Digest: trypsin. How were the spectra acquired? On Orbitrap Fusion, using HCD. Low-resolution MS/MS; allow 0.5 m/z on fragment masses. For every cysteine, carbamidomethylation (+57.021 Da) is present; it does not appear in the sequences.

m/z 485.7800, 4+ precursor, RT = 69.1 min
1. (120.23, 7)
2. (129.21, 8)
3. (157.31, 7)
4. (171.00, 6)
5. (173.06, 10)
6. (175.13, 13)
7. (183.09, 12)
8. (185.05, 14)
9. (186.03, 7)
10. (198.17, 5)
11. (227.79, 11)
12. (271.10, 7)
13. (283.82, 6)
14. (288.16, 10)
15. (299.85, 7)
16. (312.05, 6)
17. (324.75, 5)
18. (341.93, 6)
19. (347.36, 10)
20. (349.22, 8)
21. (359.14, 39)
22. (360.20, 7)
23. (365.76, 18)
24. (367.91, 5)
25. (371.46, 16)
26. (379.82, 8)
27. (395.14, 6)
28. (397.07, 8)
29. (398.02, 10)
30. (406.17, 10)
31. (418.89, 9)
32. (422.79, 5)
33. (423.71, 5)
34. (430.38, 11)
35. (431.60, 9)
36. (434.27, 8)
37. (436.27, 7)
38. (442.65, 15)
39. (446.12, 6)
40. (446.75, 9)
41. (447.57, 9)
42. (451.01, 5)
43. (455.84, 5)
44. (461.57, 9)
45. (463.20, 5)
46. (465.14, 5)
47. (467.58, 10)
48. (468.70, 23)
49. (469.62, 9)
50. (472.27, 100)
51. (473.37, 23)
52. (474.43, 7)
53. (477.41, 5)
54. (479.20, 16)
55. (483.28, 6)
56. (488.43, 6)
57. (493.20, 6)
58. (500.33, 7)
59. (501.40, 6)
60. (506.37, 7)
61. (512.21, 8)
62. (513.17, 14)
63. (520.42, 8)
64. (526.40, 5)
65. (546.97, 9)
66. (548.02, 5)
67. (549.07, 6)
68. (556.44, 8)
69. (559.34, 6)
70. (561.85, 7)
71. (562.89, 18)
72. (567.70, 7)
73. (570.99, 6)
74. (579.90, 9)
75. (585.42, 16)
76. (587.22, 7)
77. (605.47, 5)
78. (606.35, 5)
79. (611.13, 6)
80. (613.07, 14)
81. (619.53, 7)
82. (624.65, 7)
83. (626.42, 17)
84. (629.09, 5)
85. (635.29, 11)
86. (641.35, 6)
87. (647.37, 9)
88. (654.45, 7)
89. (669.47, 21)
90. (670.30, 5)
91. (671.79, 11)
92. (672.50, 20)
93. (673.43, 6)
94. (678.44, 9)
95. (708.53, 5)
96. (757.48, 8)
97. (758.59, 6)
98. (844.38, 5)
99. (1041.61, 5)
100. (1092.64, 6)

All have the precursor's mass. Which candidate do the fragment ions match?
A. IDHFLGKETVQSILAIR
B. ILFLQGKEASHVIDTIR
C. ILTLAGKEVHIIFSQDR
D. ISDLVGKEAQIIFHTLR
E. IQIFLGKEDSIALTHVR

IDHFLGKETVQSILAIR, candidate A. b and y ions that find a matching peak: 20 for A, 13 for B, 8 for C, 7 for D and 12 for E.

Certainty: firm, 99%
What each peak is: 175.13 -> y1, 288.16 -> y2, 359.14 -> y3, 472.27 -> y4, 585.42 -> y5, 672.50 -> y6, 513.17 -> b4, 406.17 -> b7^2+, 1041.61 -> b9, 635.29 -> b11^2+, 678.44 -> b12^2+, 654.45 -> y6-H2O, 556.44 -> y10-H2O^2+, 512.21 -> b9-H2O^2+, 669.47 -> b12-H2O^2+, 360.20 -> y3 isotope, 473.37 -> y4 isotope, 673.43 -> y6 isotope